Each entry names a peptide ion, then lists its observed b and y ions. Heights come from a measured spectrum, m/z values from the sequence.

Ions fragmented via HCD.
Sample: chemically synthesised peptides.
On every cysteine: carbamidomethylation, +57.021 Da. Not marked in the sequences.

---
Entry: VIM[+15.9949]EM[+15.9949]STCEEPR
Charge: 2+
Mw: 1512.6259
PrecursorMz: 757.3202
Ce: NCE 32
mz: [175.119,213.160,272.172,360.195,401.214,489.238,513.205,530.257,577.726,636.273,651.244,690.288,707.786,791.335,878.367,1025.403,1154.445,1301.481]
abundance: [7.0,41.0,100.0,39.0,22.0,13.0,3.0,17.0,2.0,6.0,30.0,34.0,6.0,33.0,76.0,38.0,55.0,24.0]
ann: ["y_1","b_2","y_2","b_3","y_3","b_4","y_8^2","y_4","y_9^2","b_5","y_10^2","y_5","y_11^2","y_6","y_7","y_8","y_9","y_10"]

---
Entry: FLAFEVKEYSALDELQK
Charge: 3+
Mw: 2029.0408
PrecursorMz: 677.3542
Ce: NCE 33
mz: [147.113,261.160,275.171,332.197,373.208,388.255,479.265,517.298,608.308,632.325,662.343,707.376,711.877,745.409,776.399,816.446,849.933,885.451,903.478,941.993,964.514,1066.542,1127.577,1195.584,1323.679,1422.747,1551.790]
abundance: [18.0,100.0,23.0,25.0,1.0,20.0,2.0,28.0,4.0,39.0,26.0,3.0,16.0,27.0,10.0,23.0,18.0,43.0,39.0,7.0,7.0,35.0,2.0,38.0,22.0,6.0,1.0]
ann: ["y_1","b_2","y_2","b_3","y_6^2","y_3","b_4","y_4","b_5","y_5","y_11^2","b_6","y_12^2","y_6","y_13^2","y_7","y_14^2","y_15^2","y_8","y_16^2","b_8","y_9","b_9","y_10","y_11","y_12","y_13"]

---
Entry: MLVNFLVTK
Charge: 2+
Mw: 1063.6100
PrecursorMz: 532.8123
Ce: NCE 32
mz: [147.113,245.132,248.160,344.200,347.229,410.750,458.243,460.313,467.292,605.312,607.381,721.424,820.493,933.577]
abundance: [8.0,100.0,27.0,8.0,24.0,2.0,2.0,12.0,2.0,2.0,16.0,53.0,97.0,24.0]
ann: ["y_1","b_2","y_2","b_3","y_3","y_7^2","b_4","y_4","y_8^2","b_5","y_5","y_6","y_7","y_8"]

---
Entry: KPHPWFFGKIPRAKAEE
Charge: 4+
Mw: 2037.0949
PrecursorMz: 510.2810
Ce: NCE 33
mz: [148.060,226.155,323.677,363.214,366.880,397.211,400.717,415.903,457.259,460.267,464.926,521.306,547.272,549.817,559.303,604.990,623.351,631.021,637.341,646.346,696.885,789.925,793.414,800.426,838.451,913.510,1041.605,1098.627,1245.695,1392.763]
abundance: [46.0,34.0,12.0,38.0,6.0,9.0,7.0,15.0,11.0,5.0,5.0,8.0,4.0,81.0,58.0,13.0,100.0,8.0,23.0,12.0,71.0,24.0,7.0,74.0,76.0,20.0,3.0,13.0,7.0,3.0]
ann: ["y_1","b_2","b_5^2","b_3","y_10^3","b_6^2","y_7^2","y_11^3","y_8^2","b_4","y_12^3","y_9^2","y_5","y_10^2","y_14^3","y_15^3","y_11^2","b_16^3","y_16^3","b_5","y_12^2","y_13^2","b_6","y_7","y_14^2","y_8","y_9","y_10","y_11","y_12"]